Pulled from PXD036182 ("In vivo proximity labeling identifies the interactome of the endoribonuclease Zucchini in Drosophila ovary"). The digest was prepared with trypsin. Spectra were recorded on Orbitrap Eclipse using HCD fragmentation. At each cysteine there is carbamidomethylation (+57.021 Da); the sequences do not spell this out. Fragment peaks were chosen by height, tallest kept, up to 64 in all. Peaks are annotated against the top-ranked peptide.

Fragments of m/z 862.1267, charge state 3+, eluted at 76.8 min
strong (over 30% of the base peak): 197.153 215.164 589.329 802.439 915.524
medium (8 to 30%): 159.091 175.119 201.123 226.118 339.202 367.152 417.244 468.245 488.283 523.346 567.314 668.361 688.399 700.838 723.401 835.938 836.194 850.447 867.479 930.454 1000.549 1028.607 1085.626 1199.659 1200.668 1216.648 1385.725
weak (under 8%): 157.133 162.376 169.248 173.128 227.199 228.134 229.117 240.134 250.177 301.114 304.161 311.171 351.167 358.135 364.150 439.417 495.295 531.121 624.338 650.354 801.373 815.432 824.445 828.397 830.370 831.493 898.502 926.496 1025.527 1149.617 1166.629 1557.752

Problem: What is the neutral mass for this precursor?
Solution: 2583.358 Da. Working: subtract the proton mass 1.00728 from the m/z, then multiply by 3.

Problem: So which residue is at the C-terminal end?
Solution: Arginine (R).

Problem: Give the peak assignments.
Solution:
  173.128 int VT-CO
  175.119 y1
  201.123 int VT
  226.118 int PQ
  228.134 int LN
  229.117 int EV
  301.114 int DAN
  304.161 y2
  339.202 int PQI
  358.135 int DANG
  364.150 int TFD
  417.244 y3
  468.245 int PQIE
  488.283 y4
  495.295 b5
  567.314 int PQIEV
  589.329 y5
  624.338 b6
  668.361 int PQIEVT
  688.399 y6
  723.401 b7
  802.439 y7
  824.445 b8
  898.502 y8-NH3
  915.524 y8
  1028.607 y9
  1085.626 y10
  1199.659 y11
  1385.725 y13

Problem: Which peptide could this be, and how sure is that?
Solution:
* GVPQIEVTFDIDANGILNVTALER	confident